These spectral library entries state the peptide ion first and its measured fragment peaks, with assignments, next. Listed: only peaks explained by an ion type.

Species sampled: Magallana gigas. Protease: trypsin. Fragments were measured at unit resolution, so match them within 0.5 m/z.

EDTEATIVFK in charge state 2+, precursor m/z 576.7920
245.20:31 (b2) / 294.25:294 (y2) / 328.20:89 (b3-18) / 393.34:377 (y3) / 394.34:70 (y3 M+1) / 457.20:167 (b4-18)
475.29:32 (b4) / 506.37:401 (y4) / 507.32:90 (y4 M+1) / 528.16:246 (b5-18) / 529.11:41 (b5-18 M+1) / 567.86:999 (precursor-18^2)
607.40:627 (y5) / 608.37:183 (y5 M+1) / 629.26:195 (b6-18) / 630.30:64 (b6-18 M+1) / 678.44:661 (y6) / 679.46:186 (y6 M+1)
742.41:181 (b7-18) / 743.50:28 (b7-18 M+1) / 807.49:138 (y7) / 808.48:58 (y7 M+1) / 841.42:333 (b8-18) / 842.49:84 (b8-18 M+1)
859.54:30 (b8) / 908.57:140 (y8) / 909.58:50 (y8 M+1) / 988.45:132 (b9-18) / 989.49:43 (b9-18 M+1)
Confidence in the match: high

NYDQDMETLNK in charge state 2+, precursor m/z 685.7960
250.16:313 (a2) / 261.16:158 (y2) / 278.16:217 (b2) / 374.29:75 (y3) / 393.20:67 (b3) / 475.31:265 (y4)
476.28:63 (y4 M+1) / 521.15:91 (b4) / 604.34:224 (y5) / 618.28:59 (b5-18) / 628.89:227 (y10^2) / 636.18:178 (b5)
676.82:454 (precursor-18^2) / 718.37:155 (y6-17) / 735.32:157 (y6) / 767.34:71 (b6) / 850.36:322 (y7) / 851.39:99 (y7 M+1)
879.32:93 (b7-17) / 896.22:132 (b7) / 978.37:257 (y8) / 979.39:112 (y8 M+1) / 997.35:65 (b8) / 1075.43:71 (y9-18)
1093.41:999 (y9) / 1094.40:392 (y9 M+1) / 1110.36:83 (b9)
Confidence in the match: high

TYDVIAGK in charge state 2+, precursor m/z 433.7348
237.18:503 (a2) / 265.20:245 (b2) / 275.22:44 (y3) / 380.23:65 (b3) / 381.33:11 (b3 M+1) / 388.39:63 (y4)
389.45:16 (y4 M+1) / 424.98:210 (precursor-18^2) / 479.28:36 (b4) / 487.42:65 (y5) / 488.39:17 (y5 M+1) / 592.34:26 (b5)
602.39:999 (y6) / 603.37:260 (y6 M+1) / 765.51:22 (y7)
Confidence in the match: high